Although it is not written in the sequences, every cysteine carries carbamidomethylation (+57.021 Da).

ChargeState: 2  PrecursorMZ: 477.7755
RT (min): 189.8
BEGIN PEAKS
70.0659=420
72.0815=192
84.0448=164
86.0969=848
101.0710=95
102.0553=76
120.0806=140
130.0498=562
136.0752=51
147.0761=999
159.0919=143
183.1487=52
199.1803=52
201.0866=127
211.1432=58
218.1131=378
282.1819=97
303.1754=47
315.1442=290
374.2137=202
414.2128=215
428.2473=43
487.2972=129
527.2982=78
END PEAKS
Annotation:
- 147.08: y1 +Q
- 218.11: y2 +A
- 428.25: y4 +PL
- 315.14: b2 +WQ
- 414.21: b3 +V
- 527.30: b4 +L
- 130.05: y1-NH3
- 201.09: y2-NH3
- 183.15: internal LP-CO
- 211.14: internal LP
- 282.18: internal PLA
- 70.07: P immonium
- 72.08: V immonium
- 84.04: Q-NH3 immonium
- 86.10: L/I immonium
- 101.07: Q immonium
- 159.09: W immonium
Match: WQVLPLAQ (firm, 99%)
PTMs: none | Theoretical neutral mass: 953.5335 Da | Precursor error: +3.1 ppm | Share of listed intensity explained: 87% | Cleavages seen: 5 of 7 | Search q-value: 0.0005

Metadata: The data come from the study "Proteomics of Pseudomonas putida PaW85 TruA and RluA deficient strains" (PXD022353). Organism(s): Pseudomonas putida KT2440. Conditions of this sample: strain: PaW85 (KT2440 isogenic); material: whole cells; genotype: wild type; medium: M9 glucose + casamino acids; time: mid-log phase. Digestion was done with trypsin. Spectrometer: LTQ Orbitrap XL.